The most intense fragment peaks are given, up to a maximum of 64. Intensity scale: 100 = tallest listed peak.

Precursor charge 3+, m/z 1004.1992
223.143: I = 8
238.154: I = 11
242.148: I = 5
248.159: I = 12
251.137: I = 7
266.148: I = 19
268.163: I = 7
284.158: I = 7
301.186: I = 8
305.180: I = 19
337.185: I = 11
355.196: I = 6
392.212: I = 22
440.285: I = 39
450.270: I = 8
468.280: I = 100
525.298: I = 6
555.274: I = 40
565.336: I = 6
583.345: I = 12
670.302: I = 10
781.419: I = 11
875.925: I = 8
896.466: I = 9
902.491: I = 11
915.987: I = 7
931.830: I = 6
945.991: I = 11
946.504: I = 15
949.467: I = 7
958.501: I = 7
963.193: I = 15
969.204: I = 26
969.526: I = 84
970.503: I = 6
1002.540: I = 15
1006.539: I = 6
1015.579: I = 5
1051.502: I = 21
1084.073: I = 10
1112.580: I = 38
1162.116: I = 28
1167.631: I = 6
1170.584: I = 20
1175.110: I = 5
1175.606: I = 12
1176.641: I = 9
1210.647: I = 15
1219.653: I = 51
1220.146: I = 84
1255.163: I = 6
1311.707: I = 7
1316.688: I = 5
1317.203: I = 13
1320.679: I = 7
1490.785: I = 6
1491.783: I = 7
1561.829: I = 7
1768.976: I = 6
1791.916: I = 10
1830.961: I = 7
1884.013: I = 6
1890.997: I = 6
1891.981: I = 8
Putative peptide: not identified

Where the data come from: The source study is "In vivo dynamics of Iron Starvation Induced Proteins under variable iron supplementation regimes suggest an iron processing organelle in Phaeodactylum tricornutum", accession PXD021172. This one is from Phaeodactylum tricornutum. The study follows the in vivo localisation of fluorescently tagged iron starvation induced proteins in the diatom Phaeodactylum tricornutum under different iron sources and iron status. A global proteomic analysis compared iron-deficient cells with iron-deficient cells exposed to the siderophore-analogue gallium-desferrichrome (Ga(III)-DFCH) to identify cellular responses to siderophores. Sample conditions: material: cells. The digest was prepared with trypsin. The instrument used was Q Exactive Plus.